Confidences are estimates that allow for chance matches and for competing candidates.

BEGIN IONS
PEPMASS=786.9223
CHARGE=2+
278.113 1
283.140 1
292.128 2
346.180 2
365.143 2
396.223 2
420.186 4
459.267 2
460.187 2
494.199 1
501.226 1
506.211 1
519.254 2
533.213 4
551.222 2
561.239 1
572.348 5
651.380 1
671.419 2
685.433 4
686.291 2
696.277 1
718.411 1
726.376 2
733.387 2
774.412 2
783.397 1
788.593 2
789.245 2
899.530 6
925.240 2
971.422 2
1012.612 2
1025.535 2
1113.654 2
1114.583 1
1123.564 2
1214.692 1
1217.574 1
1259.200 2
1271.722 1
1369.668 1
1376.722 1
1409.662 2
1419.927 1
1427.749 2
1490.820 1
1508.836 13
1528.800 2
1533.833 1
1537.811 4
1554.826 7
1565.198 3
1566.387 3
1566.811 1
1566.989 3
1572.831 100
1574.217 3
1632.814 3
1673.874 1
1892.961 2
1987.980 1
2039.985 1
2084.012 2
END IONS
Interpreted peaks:
ion	m/z
precursor+	1572.83
y8+	899.53
y5+	572.35
y6+	685.43
y3+	346.18
y4+	459.27
y9+	1012.61
y10+	1113.65
b5+	460.19
b11+	1114.58
y12+	1271.72
b6+	561.24
y11+	1214.69
Assignment: PGM[+15.9949]GTTIDVILINGR
Certainty: very likely, 90%
PTMs: oxidation on M3; Share of listed intensity explained: 54%; Bonds covered: 9 of 14; Residues whose order the peaks leave open: P1-M3, D8-V9, N13-R15

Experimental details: Species of origin: Mus musculus. Sample details: treatment: proximity-dependent biotinylation of Lima1 interactors; extract: anti-biotin antibody enrichment of biotinylated peptides. The peptides come from proteins digested with trypsin. Mass spectrometer used: timsTOF Pro. Peaks come from MaxQuant's processed lists, in which most multiply charged fragments are given as 1+.